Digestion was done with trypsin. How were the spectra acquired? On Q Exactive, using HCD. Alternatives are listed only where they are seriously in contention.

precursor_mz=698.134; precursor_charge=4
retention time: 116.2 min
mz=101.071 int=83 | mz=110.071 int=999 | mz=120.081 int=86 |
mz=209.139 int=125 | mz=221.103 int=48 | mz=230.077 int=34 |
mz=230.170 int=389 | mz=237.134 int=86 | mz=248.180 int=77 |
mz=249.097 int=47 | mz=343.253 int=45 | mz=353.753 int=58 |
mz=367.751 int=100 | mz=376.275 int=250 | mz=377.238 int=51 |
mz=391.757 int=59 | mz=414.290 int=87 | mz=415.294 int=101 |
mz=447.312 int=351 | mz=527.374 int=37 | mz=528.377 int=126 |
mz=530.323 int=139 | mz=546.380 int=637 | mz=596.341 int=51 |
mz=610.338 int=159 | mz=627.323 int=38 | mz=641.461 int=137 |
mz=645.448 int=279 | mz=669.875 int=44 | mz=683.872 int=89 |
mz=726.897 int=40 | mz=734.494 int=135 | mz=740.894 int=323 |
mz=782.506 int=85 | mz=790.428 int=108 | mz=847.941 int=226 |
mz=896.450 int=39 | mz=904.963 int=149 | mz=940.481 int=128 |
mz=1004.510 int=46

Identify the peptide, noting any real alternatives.
  (+229.16)-FK(+229.16)PPMC(+57.02)FNVDNAQHVVAK(+229.16) 99%

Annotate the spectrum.
110.071: H immonium
546.380: y(3)+
230.170: cleaved tag
447.312: y(2)+
740.894: b(8)++
645.448: y(4)+
376.275: y(1)+
847.941: b(10)++
610.338: b(6)++
904.963: b(11)++
530.323: b(5)++
734.494: b(2)+
940.481: b(12)++
209.139: int HV-CO
790.428: b(9)++
367.751: b(2)++
683.872: b(7)++
237.134: int HV
120.081: F immonium
782.506: y(5)+
101.071: Q immonium
391.757: y(5)++
377.238: b(1)+
1004.510: b(13)++
896.450: b(11)-NH3++
230.077: int DN

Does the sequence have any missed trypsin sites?
There are none.

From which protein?
5-phosphohydroxy-L-lysine phospho-lyase (Phykpl, Q8R1K4), residues 411 to 428.

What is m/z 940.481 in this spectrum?
The ion observed at m/z 940.481 is b(12)++. It represents the first 12 residues (FKPPMCFNVDNA), charge 2+.

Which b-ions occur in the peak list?
b1, b2, b5, b6, b7, b8, b9, b10, b11, b12 and b13.